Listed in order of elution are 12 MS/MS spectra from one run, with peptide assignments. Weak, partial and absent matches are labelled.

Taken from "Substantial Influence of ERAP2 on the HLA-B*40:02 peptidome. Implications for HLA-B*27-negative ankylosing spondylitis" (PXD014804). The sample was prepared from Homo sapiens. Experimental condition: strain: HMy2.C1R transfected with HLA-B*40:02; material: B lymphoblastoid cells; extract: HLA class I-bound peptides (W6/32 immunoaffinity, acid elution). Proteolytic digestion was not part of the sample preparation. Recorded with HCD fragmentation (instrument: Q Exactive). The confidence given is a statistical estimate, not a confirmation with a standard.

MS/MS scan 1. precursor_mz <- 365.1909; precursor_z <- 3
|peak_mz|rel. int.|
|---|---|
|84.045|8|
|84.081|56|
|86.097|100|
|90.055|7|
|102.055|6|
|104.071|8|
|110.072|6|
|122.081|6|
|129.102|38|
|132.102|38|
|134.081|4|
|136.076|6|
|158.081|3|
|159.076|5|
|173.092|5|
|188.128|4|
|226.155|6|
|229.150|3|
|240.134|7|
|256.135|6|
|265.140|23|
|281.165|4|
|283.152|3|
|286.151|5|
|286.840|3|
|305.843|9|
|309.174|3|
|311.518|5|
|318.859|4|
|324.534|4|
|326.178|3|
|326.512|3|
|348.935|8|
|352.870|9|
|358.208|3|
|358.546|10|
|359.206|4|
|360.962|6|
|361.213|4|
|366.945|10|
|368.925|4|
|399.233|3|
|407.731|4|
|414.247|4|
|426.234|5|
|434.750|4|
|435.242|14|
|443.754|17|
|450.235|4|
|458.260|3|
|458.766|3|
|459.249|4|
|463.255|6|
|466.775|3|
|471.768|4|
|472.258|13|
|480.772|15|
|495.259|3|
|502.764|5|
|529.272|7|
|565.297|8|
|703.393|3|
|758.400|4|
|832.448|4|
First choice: REKDPKYSA
ID confidence: 90%
Order not shown by the fragments: R1-E2, P5-Y7
Annotated peaks:
90.06 y1
565.30 y5
283.15 y5++
286.15 b2
414.25 b3
529.27 b4
265.14 b4++
459.25 b7++
502.76 b8++
159.08 y2-H2O
450.24 y4-H2O
256.14 b4-H2O++
84.05 imm. E-H2O
84.08 imm. K-NH3
102.06 imm. E
136.08 imm. Y

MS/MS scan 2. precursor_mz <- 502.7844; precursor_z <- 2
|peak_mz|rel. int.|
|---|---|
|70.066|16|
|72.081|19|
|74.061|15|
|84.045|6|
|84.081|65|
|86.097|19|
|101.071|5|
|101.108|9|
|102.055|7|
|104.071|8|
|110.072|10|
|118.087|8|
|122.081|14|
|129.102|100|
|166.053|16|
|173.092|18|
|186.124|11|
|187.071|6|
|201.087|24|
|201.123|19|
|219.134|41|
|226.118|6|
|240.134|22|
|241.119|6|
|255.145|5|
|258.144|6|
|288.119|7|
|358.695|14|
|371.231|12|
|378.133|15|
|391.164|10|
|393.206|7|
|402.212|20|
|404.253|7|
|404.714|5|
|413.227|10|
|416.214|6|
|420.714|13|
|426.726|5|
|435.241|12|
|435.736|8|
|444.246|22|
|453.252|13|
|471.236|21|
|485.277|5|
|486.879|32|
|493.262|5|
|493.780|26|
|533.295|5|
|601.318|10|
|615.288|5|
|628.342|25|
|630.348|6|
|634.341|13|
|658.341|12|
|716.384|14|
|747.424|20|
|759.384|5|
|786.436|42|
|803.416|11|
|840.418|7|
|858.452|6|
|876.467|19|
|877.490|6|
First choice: KEITEGKTV
ID confidence: 99%
Order not shown by the fragments: none
Annotated peaks:
118.09 y1
219.13 y2
404.25 y4
533.30 y5
634.34 y6
747.42 y7
876.47 y8
258.14 b2
371.23 b3
601.32 b5
658.34 b6
786.44 b7
444.25 b8++
201.12 y2-H2O
858.45 y8-H2O
240.13 b2-H2O
241.12 b2-NH3
435.24 b8-H2O++
435.74 b8-NH3++
101.11 a1
630.35 a6
493.78 precursor-H2O++
288.12 internal TEG
416.21 internal TEGK
72.08 imm. V
74.06 imm. T
84.05 imm. E-H2O
84.08 imm. K-NH3
86.10 imm. L/I
102.06 imm. E

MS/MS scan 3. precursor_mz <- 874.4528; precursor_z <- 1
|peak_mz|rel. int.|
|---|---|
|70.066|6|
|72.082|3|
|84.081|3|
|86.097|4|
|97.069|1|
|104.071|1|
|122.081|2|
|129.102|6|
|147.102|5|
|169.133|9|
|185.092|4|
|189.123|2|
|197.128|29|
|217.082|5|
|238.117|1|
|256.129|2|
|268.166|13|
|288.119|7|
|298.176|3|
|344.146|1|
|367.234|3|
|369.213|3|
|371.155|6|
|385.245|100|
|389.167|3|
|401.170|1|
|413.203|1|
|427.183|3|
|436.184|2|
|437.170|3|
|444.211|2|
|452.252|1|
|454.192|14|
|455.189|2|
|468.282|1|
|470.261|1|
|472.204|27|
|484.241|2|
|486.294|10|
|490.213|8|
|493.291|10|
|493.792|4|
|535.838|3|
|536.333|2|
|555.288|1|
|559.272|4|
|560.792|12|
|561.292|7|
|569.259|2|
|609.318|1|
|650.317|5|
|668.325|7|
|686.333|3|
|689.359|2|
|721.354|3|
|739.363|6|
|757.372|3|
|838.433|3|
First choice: SEATTPVAV
ID confidence: 99%
Order not shown by the fragments: S1-E2, P6-V7
Annotated peaks:
189.12 y2
385.25 y4
486.29 y5
217.08 b2
288.12 b3
389.17 b4
490.21 b5
686.33 b7
757.37 b8
367.23 y4-H2O
468.28 y5-H2O
371.16 b4-H2O
472.20 b5-H2O
569.26 b6-H2O
668.33 b7-H2O
739.36 b8-H2O
169.13 internal PV-CO
197.13 internal PV
268.17 internal PVA
298.18 internal TPV
369.21 internal TPVA
70.07 imm. P
72.08 imm. V

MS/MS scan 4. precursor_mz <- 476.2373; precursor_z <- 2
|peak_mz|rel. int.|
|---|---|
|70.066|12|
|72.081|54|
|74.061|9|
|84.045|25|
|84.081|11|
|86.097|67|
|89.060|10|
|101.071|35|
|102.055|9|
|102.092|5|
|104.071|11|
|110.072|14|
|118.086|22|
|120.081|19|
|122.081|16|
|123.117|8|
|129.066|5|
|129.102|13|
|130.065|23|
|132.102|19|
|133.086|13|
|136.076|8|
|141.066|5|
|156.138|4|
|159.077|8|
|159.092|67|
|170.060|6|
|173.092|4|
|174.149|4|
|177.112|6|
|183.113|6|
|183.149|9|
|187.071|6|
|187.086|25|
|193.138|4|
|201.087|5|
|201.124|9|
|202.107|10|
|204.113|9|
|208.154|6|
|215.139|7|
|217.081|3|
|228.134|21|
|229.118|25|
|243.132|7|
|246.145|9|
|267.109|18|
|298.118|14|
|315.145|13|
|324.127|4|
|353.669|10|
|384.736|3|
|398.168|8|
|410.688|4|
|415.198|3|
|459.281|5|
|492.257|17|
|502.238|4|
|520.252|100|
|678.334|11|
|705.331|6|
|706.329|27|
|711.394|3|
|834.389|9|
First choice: HEGPVWQV
ID confidence: 99%
Order not shown by the fragments: H1-E2, P4-V5
Annotated peaks:
118.09 y1
246.15 y2
267.11 b2
324.13 b3
520.25 b5
706.33 b6
353.67 b6++
834.39 b7
228.13 y2-H2O
229.12 y2-NH3
415.20 y3-NH3
502.24 b5-H2O
492.26 a5
678.33 a6
159.08 internal EG-CO
187.07 internal EG
315.15 internal WQ
70.07 imm. P
72.08 imm. V
84.05 imm. E-H2O
101.07 imm. Q
102.06 imm. E
110.07 imm. H
159.09 imm. W

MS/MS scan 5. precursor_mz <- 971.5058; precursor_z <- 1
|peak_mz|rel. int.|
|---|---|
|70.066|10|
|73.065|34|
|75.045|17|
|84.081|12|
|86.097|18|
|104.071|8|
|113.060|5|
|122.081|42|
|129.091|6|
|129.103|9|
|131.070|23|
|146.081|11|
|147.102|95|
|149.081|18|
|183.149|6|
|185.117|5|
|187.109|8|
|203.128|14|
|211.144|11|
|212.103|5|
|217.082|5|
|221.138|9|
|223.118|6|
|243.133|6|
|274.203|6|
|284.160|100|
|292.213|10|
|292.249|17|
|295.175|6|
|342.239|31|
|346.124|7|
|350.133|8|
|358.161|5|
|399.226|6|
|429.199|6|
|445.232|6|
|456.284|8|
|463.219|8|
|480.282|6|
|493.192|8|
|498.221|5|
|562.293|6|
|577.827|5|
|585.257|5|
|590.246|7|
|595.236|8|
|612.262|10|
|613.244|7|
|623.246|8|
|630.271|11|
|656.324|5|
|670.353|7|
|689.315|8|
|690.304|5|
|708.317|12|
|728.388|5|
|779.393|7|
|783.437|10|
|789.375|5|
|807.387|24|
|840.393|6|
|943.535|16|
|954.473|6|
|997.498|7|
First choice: IEDASNPLL
ID confidence: 99%
Order not shown by the fragments: I1-E2, P7-L9
Annotated peaks:
342.24 y3
456.28 y4
243.13 b2
358.16 b3
429.20 b4
630.27 b6
498.22 b5-H2O
612.26 b6-H2O
613.24 b6-NH3
954.47 precursor-NH3
70.07 imm. P
86.10 imm. L/I
Another precursor seems to contribute: SEEFPVPPA/1 at m/z 972.47, with y2 187.11, b2 217.08, y3 284.16, b3 346.12, y5 480.28, b4 493.19, b5 590.25, b6 689.32

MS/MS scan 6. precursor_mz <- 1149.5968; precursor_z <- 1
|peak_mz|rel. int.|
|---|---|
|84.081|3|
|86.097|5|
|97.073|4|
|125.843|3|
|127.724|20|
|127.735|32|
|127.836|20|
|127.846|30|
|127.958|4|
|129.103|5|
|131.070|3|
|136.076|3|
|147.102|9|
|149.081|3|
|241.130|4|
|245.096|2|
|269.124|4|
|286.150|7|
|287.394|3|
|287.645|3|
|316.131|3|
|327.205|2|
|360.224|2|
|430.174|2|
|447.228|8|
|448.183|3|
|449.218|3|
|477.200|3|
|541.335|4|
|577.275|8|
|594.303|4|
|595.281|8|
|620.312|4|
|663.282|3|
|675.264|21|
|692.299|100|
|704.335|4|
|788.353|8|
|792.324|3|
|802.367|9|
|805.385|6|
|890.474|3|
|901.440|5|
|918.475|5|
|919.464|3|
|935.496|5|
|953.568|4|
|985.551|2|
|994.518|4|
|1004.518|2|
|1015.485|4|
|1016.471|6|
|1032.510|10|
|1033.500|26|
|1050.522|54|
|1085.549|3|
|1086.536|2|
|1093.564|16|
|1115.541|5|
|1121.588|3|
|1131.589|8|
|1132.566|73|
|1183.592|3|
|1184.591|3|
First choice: REYQDLLNV
ID confidence: 90%
Order not shown by the fragments: R1-E2
Annotated peaks:
286.15 b2
449.22 b3
577.28 b4
692.30 b5
805.39 b6
918.48 b7
1032.51 b8
327.21 y3-H2O
675.26 b5-NH3
788.35 b6-NH3
901.44 b7-NH3
1015.49 b8-NH3
890.47 a7
1004.52 a8
1131.59 precursor-H2O
1132.57 precursor-NH3
86.10 imm. L/I
136.08 imm. Y

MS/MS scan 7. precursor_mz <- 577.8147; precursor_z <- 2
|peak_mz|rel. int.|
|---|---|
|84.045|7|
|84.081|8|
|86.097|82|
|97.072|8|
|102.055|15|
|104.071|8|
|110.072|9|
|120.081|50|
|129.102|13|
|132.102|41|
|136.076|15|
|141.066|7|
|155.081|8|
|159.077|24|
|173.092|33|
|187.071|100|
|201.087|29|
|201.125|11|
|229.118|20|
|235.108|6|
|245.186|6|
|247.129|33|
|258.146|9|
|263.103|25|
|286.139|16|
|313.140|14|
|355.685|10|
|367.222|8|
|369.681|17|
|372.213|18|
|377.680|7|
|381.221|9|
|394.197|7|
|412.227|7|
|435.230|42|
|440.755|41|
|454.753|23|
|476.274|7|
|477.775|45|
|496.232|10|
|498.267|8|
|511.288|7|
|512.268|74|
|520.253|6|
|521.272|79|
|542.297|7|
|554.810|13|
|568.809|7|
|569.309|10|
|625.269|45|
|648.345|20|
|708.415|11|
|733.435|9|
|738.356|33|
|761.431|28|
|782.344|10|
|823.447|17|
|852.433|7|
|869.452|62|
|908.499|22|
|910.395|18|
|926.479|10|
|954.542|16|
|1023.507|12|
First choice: AEYRKLFDL
ID confidence: 99%
Order not shown by the fragments: Y3-R4
Annotated peaks:
132.10 y1
247.13 y2
394.20 y3
954.54 y7
477.78 y7++
542.30 y8++
201.09 b2
520.25 b4
648.35 b5
761.43 b6
381.22 b6++
908.50 b7
454.75 b7++
512.27 b8++
229.12 y2-H2O
372.21 b6-H2O++
173.09 a2
733.44 a6
568.81 precursor-H2O++
235.11 internal FD-CO
263.10 internal FD
84.05 imm. E-H2O
84.08 imm. K-NH3
86.10 imm. L/I
102.06 imm. E
120.08 imm. F
136.08 imm. Y

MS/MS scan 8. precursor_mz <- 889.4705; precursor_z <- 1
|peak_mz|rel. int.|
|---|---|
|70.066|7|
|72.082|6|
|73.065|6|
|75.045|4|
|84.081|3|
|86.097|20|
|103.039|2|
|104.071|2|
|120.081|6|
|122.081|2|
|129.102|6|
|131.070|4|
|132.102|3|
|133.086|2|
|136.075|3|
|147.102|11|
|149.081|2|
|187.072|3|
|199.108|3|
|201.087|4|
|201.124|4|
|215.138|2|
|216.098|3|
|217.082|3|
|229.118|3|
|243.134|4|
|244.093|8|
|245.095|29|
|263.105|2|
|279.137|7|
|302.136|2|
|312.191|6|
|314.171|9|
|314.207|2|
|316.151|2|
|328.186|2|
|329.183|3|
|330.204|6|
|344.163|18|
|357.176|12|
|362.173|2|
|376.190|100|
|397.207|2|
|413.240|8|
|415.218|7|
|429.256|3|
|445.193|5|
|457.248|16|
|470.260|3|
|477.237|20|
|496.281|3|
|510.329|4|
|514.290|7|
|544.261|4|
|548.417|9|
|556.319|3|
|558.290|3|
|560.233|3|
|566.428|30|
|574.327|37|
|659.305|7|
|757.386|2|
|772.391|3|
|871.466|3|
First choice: AELVTPM(+15.99)L
ID confidence: 99%
Order not shown by the fragments: A1-E2
Annotated peaks:
132.10 y1
279.14 y2
376.19 y3
477.24 y4
201.09 b2
314.17 b3
413.24 b4
514.29 b5
215.14 y2-CH4SO
312.19 y3-CH4SO
558.29 y5-H2O
496.28 b5-H2O
871.47 precursor-H2O
314.21 internal LVT
70.07 imm. P
72.08 imm. V
86.10 imm. L/I

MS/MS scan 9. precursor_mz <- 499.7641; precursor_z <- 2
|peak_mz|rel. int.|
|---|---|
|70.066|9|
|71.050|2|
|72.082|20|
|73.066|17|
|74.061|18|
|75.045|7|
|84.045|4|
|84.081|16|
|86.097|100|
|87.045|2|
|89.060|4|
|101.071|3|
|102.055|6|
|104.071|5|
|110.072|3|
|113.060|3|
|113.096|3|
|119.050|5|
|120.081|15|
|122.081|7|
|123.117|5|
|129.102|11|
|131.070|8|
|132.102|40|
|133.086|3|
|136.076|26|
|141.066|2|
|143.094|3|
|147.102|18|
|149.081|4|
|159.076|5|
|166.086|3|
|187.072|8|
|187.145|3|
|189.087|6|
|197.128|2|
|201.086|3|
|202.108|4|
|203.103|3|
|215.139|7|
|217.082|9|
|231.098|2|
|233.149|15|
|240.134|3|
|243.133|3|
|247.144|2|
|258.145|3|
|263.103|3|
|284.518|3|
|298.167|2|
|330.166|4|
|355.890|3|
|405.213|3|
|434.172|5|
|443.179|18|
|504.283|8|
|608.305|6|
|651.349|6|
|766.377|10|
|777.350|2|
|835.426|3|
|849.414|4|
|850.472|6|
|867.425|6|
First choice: KEFVFDTI
ID confidence: 99%
Order not shown by the fragments: K1-E2
Annotated peaks:
132.10 y1
233.15 y2
258.15 b2
405.21 b3
504.28 b4
651.35 b5
766.38 b6
867.43 b7
215.14 y2-H2O
330.17 y3-H2O
240.13 b2-H2O
849.41 b7-H2O
189.09 internal DT-CO
217.08 internal DT
247.14 internal FV
263.10 internal FD
72.08 imm. V
74.06 imm. T
84.05 imm. E-H2O
84.08 imm. K-NH3
86.10 imm. L/I
102.06 imm. E
120.08 imm. F

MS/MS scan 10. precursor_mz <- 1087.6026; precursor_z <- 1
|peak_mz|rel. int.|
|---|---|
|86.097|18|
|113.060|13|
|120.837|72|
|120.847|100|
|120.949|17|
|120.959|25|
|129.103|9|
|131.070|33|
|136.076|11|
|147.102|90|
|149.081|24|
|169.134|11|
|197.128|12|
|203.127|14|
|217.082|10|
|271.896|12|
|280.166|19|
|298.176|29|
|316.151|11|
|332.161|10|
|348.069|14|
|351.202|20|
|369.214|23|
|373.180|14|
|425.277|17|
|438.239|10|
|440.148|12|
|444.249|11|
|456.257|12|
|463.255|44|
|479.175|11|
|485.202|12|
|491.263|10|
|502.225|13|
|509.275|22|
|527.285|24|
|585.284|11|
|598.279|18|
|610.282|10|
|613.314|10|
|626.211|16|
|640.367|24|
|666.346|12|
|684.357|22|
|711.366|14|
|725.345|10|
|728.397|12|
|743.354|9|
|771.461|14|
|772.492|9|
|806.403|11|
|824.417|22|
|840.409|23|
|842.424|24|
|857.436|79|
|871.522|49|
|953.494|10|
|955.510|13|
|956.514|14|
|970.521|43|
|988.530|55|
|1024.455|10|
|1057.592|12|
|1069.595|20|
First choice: SERELLEIV
ID confidence: 99%
Order not shown by the fragments: S1-E2
Annotated peaks:
871.52 y7
217.08 b2
373.18 b3
502.23 b4
728.40 b6
857.44 b7
970.52 b8
485.20 b4-NH3
598.28 b5-NH3
711.37 b6-NH3
840.41 b7-NH3
953.49 b8-NH3
1069.60 precursor-H2O
86.10 imm. L/I

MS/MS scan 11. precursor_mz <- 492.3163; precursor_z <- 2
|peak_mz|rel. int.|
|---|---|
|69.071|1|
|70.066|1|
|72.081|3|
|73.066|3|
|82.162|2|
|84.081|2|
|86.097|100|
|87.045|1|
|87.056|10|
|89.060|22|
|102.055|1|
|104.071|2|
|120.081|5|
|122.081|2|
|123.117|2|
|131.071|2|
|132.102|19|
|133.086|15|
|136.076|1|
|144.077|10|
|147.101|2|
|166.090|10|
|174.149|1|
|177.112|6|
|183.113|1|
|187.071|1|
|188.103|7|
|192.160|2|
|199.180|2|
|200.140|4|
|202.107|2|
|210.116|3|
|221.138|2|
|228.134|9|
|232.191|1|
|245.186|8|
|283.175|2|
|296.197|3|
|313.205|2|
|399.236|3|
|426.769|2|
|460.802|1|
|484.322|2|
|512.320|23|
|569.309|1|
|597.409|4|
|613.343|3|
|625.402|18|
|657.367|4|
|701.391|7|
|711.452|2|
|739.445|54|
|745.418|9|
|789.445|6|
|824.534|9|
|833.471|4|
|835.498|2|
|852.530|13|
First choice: IERLINLL
ID confidence: 45%
Other possibilities: REILLNIL (prob. 10%); RELLLNLI (prob. 10%); REILINLI (prob. 10%); anything else (prob. 25%)
Annotated peaks, assuming the first:
132.10 y1
245.19 y2
399.24 b3
512.32 b4
625.40 b5
313.21 b5++
739.45 b6
852.53 b7
426.77 b7++
835.50 b7-NH3
484.32 a4
597.41 a5
711.45 a6
824.53 a7
200.14 internal IN-CO
228.13 internal IN
86.10 imm. L/I
87.06 imm. N
102.06 imm. E

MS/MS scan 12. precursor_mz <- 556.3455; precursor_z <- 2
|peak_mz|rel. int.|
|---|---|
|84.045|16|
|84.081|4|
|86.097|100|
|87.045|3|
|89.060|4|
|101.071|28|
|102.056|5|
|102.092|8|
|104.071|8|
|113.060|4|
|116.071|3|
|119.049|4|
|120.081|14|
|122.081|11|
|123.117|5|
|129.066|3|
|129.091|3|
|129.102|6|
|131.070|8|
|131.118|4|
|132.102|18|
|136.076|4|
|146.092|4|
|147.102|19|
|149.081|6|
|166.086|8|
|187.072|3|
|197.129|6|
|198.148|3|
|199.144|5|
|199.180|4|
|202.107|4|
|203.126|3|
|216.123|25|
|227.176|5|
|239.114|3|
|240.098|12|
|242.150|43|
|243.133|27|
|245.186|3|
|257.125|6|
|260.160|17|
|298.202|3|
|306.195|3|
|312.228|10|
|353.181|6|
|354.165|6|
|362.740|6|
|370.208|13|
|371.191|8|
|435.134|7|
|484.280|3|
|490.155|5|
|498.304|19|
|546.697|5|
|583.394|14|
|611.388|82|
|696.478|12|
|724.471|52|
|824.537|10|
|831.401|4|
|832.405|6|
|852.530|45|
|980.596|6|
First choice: RDLLILQQL
ID confidence: 95%
Order not shown by the fragments: R1-L4
Annotated peaks:
132.10 y1
260.16 y2
498.30 b4
611.39 b5
306.20 b5++
724.47 b6
362.74 b6++
852.53 b7
980.60 b8
242.15 y2-H2O
243.13 y2-NH3
370.21 y3-H2O
371.19 y3-NH3
484.28 y4-NH3
583.39 a5
696.48 a6
824.54 a7
199.18 internal LL-CO
227.18 internal LL
257.13 internal QQ
84.05 imm. Q-NH3
86.10 imm. L/I
101.07 imm. Q